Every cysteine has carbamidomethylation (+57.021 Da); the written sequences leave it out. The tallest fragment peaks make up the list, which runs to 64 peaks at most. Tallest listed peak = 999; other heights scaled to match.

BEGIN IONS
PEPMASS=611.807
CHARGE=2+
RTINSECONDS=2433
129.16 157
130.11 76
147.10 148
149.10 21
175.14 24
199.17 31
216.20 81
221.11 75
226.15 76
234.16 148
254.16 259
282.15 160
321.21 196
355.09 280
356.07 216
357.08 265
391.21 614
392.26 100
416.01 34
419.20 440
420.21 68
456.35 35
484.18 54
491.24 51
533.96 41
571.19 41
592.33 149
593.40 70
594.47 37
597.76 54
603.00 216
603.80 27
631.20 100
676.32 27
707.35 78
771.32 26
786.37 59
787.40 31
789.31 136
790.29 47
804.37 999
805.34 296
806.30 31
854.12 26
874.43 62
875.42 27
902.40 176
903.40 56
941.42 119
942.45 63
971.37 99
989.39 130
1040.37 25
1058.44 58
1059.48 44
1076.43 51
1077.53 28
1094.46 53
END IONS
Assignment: DFRDPLTGSSK (prob. 95%)
PTMs: none | Chemical formula: C52H83N15O19 | Theoretical neutral mass: 1221.5990 Da | Explained intensity: 62% | Backbone bonds with an ion: 5 of 10 | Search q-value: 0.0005 | Protein match: Cadherin-related family member 5 isoform X4 (cdhr5-rs, A0A8M9Q6C0) | Position in protein: 403-413 | Neutral mass: 1221.599 Da | Order not fixed by the main ion series: D1-R3, D4-P5, L6-G8
What each peak is: 129.16 -> y_1-18, 147.10 -> y_1, 216.20 -> y_2-18, 234.16 -> y_2, 321.21 -> y_3, 391.21 -> a_3, 419.20 -> b_3, 420.21 -> b_3 13C, 592.33 -> y_6, 593.40 -> y_6 13C, 603.00 -> prec-18^2+, 631.20 -> b_5, 786.37 -> y_8-18, 804.37 -> y_8, 805.34 -> y_8 13C, 874.43 -> a_8, 902.40 -> b_8, 903.40 -> b_8 13C, 971.37 -> b_9-18, 989.39 -> b_9, 1058.44 -> b_10-18, 1076.43 -> b_10, 1077.53 -> b_10 13C

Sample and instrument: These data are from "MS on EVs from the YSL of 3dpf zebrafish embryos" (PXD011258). Sample organism: Danio rerio. Sample conditions: material: extracellular vesicles. The proteins had been digested by trypsin. Instrument used: LTQ Orbitrap. Fragmentation used: HCD. Low-resolution MS/MS; allow 0.5 m/z on fragment masses.